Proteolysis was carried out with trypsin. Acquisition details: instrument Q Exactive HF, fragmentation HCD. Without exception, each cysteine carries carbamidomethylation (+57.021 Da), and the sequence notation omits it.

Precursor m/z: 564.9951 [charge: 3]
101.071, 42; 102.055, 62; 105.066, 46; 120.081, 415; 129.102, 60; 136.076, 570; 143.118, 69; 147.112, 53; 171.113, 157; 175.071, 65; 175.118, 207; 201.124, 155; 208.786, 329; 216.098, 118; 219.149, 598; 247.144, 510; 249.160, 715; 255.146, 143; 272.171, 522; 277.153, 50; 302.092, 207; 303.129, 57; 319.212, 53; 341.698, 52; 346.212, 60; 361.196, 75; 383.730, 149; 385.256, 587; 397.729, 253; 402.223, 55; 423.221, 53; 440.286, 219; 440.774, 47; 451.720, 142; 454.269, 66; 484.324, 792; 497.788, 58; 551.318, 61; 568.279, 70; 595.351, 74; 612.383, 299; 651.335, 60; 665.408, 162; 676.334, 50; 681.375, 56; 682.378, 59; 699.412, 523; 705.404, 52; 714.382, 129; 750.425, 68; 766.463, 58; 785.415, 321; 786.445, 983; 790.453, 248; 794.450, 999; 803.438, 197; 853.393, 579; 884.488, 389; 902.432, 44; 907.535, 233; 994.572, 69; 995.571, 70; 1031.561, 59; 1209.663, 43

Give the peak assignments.
b7: 794.450
y7: 786.445
y4: 484.324
y3: 385.256
y6: 699.412
y2: 272.171
y5: 612.383
b7²⁺: 397.729
y14²⁺: 790.453
b8: 907.535
y1: 175.118
b6: 665.408
b2: 171.113
int(IS): 201.124
y2-NH3: 255.146
int(SQ): 216.098
y5-NH3: 595.351
b9 iso1: 995.571
a2: 143.118
b9: 994.572
b8²⁺: 454.269
int(SS): 175.071
immonium E: 102.055
b9²⁺: 497.788
int(SSQ): 303.129
y6-NH3²⁺: 341.698
y12²⁺: 705.404
b11: 1209.663
immonium Q: 101.071

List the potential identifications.
LGIRPQEISSQVLPR, 99%
Probable second peptide in the scan: VFVAYAYVAK/2 at m/z 565.82, with y1 147.112, b2 247.144, b3 346.212, y5 551.318, y6 714.382, y7 785.415, y8 884.488, y9 1031.561